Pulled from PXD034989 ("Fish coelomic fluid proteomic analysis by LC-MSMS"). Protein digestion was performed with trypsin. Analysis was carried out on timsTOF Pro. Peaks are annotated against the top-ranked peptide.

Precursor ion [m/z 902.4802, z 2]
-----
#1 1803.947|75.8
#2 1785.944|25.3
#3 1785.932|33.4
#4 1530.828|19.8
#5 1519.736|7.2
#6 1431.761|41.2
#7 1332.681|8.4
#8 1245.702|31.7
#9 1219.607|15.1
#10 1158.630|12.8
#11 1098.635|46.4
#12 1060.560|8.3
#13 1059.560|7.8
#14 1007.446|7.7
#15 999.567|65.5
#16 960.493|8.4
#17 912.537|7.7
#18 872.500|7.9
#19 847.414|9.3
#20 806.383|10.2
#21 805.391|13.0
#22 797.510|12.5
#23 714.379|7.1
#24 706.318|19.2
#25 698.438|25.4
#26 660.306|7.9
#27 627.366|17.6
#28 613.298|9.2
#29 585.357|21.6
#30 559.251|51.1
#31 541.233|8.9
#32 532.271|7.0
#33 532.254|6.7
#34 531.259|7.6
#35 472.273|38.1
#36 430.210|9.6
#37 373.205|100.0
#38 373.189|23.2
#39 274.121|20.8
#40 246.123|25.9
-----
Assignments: 373.205 = y3, 472.273 = y4, 585.357 = y5, 698.438 = y6, 797.510 = y7, 912.537 = y8, 999.567 = y9, 1098.635 = y10, 1245.702 = y11, 1530.828 = y14, 274.121 = b2, 373.189 = b3, 430.210 = b4, 559.251 = b5, 706.318 = b6, 805.391 = b7, 1007.446 = b9, 1219.607 = b11, 1332.681 = b12, 1431.761 = b13, 246.123 = a2, 531.259 = a5, 1803.947 = p
Match: C[Carbamidomethyl]LVGEFVSDVLLVPEK
Match confidence: very strong, 99%
Modified residues: carbamidomethylation on C1
Theoretical neutral mass: 1802.9488 Da
Error: -1.6 ppm
Matched intensity: 78%
Cleavages seen: 12 of 15
Order not fixed by the main ion series: C1-L2, P14-K16